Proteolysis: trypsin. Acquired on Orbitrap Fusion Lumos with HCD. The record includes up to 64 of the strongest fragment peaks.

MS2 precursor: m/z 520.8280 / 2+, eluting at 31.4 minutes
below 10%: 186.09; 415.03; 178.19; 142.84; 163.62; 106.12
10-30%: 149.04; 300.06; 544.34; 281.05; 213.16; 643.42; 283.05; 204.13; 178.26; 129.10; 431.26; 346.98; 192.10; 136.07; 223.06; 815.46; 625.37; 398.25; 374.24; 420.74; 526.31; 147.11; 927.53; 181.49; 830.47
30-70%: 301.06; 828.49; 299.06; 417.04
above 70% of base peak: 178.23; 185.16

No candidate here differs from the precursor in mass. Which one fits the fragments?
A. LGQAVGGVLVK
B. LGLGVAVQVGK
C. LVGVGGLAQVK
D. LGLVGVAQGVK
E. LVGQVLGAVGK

It's E: LVGQVLGAVGK. Looking at matched b and y ions, we get 1 for A, 3 for B, 4 for C, 2 for D and 9 for E.

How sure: 99%
Fragment annotation:
129.10 y1-H2O
147.11 y1
185.16 a2
204.13 y2
213.16 b2
374.24 y4
398.25 b4
431.26 y5
544.34 y6
643.42 y7
828.49 y9